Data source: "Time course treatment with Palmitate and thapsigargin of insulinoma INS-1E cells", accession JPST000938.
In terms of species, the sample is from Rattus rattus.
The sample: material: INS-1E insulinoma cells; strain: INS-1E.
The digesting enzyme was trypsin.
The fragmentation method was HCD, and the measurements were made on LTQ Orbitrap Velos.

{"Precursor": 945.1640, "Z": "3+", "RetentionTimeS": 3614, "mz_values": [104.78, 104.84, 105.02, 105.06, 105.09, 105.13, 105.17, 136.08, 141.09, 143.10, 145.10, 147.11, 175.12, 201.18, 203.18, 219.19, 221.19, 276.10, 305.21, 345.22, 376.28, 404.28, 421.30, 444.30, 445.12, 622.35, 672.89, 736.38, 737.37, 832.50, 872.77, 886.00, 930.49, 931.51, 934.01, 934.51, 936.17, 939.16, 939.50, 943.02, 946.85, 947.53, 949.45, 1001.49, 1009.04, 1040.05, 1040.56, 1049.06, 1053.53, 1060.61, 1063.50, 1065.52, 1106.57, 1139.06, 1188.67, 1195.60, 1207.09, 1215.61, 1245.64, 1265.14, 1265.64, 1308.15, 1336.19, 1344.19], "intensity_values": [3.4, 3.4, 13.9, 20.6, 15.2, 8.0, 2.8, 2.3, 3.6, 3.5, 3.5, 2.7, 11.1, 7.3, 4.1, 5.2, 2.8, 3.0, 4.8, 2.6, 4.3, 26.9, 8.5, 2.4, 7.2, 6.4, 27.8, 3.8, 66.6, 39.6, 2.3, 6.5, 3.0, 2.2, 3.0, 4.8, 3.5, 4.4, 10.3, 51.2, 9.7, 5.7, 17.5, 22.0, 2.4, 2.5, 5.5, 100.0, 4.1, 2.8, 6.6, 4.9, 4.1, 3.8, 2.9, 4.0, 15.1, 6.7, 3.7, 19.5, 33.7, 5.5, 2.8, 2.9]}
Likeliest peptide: (+304.21)-VW(+31.99)DPDNPLTDRQIDQFLVVAR - very likely
Modified residues: an iTRAQ 8-plex tag on the N-terminus and dioxidation on W2
Chemical formula: C119[13C]7H197N34[15N]O39
Monoisotopic mass: 2832.4713 Da
Error: -0.4 ppm
Explained intensity: 68%
Cleavages seen: 15 of 20
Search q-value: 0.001
Residues the ladder does not order: P4-D5, P7-D10, V19-A20
Peaks accounted for:
175.12: y1
305.21: tag ion
345.22: y3
376.28: a1
404.28: b1
444.30: y4
622.35: b2
672.89: y11^2+
737.37: b3
832.50: y7
886.00: y15^2+
934.01: y16-18^2+
934.51: y16-17^2+
939.16: precursor-18^3+
939.50: precursor-17^3+
943.02: y16^2+
947.53: y8
949.45: b5
1001.49: b14^2+
1040.05: y18-18^2+
1040.56: y18-17^2+
1049.06: y18^2+
1060.61: y9
1063.50: b6
1065.52: b15^2+
1106.57: y19^2+
1139.06: b16^2+
1188.67: y10
1195.60: b17^2+
1207.09: y20-17^2+
1215.61: y20^2+